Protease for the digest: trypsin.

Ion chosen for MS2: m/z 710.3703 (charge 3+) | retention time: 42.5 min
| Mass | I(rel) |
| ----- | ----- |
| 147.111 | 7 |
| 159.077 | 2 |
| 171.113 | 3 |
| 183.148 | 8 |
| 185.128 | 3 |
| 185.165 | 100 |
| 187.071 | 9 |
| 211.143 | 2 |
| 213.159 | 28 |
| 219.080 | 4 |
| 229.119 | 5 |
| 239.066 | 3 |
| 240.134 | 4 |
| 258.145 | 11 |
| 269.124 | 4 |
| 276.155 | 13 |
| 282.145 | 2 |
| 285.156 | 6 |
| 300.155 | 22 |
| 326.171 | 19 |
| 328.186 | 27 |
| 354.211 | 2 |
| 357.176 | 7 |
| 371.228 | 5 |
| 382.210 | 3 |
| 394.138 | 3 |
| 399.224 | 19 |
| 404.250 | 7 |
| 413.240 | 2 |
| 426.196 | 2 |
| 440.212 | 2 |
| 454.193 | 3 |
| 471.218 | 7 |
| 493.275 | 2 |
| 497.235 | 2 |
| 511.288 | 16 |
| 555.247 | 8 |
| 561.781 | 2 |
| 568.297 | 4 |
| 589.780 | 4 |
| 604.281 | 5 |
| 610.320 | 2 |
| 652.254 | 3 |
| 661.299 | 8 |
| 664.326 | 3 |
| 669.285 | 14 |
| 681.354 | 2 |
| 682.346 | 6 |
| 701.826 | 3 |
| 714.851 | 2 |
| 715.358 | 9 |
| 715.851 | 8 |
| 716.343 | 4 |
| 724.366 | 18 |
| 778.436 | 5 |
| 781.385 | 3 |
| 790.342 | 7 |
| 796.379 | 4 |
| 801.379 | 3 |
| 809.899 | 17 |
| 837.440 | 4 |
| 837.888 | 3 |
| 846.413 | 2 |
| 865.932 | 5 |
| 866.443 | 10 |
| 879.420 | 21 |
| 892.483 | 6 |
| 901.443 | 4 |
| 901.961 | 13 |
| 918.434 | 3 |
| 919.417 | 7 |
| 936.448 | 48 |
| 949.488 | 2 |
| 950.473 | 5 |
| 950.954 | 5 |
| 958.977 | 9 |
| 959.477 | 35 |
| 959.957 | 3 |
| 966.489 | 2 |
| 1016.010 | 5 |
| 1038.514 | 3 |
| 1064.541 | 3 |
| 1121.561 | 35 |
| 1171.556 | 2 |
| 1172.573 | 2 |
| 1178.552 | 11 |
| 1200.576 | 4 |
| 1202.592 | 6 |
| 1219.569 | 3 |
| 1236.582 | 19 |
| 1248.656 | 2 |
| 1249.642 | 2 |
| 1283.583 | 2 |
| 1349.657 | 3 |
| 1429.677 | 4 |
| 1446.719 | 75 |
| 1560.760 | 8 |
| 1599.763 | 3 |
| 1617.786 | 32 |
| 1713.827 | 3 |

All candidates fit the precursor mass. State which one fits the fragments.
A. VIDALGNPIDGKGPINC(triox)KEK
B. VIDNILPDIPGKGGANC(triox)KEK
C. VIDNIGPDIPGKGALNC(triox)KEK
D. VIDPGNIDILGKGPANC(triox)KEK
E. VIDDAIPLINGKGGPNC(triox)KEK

Answer: A, VIDALGNPIDGKGPINC(triox)KEK. Per candidate, the matched b and y ions number 21 for A, 10 for B, 10 for C, 9 for D and 9 for E.

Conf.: high
Peak labels: 147.111: y1; 159.077: int DA-CO; 171.113: int LG; 183.148: int PI-CO; 185.128: int AL; 185.165: a2; 187.071: int DA; 211.143: int PI; 213.159: b2; 229.119: int ID; 258.145: y2-H2O; 269.124: y4-H2O++; 276.155: y2; 285.156: int LGN; 300.155: int IDA; 326.171: int PID; 328.186: b3; 357.176: int DALG; 371.228: a4; 382.210: int LGNP; 394.138: int NC(triox)K; 399.224: b4; 404.250: y3; 413.240: int IDAL; 440.212: y7++; 511.288: int PIDGK; 555.247: y4; 652.254: y5-NH3; 669.285: y5; 714.851: y13-H2O++; 715.358: y13-NH3++; 865.932: y16++; 879.420: y7; 901.443: y17++; 918.434: y8-H2O; 919.417: y8-NH3; 936.448: y8; 950.473: y18-NH3++; 958.977: y18++; 1064.541: y9; 1121.561: y10; 1219.569: y11-NH3; 1236.582: y11; 1349.657: y12; 1429.677: y13-NH3; 1446.719: y13; 1560.760: y14; 1599.763: y15-H2O; 1617.786: y15; 1713.827: y16-NH3